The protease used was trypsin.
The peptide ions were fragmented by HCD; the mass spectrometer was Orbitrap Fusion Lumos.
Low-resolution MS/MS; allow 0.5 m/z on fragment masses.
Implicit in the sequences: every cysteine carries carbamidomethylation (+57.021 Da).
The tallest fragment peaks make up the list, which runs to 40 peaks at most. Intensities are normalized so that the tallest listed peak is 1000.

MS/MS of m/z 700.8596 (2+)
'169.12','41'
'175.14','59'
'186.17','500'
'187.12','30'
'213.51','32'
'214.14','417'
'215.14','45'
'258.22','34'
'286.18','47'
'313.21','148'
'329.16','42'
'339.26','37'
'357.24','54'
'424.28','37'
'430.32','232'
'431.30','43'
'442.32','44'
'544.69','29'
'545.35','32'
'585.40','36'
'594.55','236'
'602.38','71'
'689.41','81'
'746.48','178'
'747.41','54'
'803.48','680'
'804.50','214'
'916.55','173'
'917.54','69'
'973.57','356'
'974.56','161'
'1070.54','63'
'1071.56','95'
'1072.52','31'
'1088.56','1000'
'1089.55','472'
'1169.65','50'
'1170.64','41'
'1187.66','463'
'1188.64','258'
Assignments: 175.14 -> y1+ +R | 430.32 -> y4+ +GVV | 545.35 -> y5+ +D | 602.38 -> y6+ +G | 689.41 -> y7+ +S | 746.48 -> y8+ +G | 803.48 -> y9+ +G | 916.55 -> y10+ +L | 973.57 -> y11+ +G | 1088.56 -> y12+ +D | 1187.66 -> y13+ +V | 594.55 -> y13++ | 214.14 -> b2+ +NV | 313.21 -> b3+ +V | 1070.54 -> y12-H2O+ | 1071.56 -> y12-NH3+ | 1169.65 -> y13-H2O+ | 186.17 -> a2+ | 431.30 -> y4+ isotope | 747.41 -> y8+ isotope | 804.50 -> y9+ isotope | 917.54 -> y10+ isotope | 974.56 -> y11+ isotope | 1072.52 -> y12-NH3+ isotope | 1089.55 -> y12+ isotope | 1188.64 -> y13+ isotope
Possible peptides:
* NVVDGLGGSGDGVVR, probability 99%
Modifications: none
Molecular formula: C57H97N19O22
Calculated mass: 1399.7056 Da
Precursor error: -0.6 ppm
Share of listed intensity explained: 92%
Bond coverage: 11 of 14
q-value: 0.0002
Precursor neutral mass: 1399.705 Da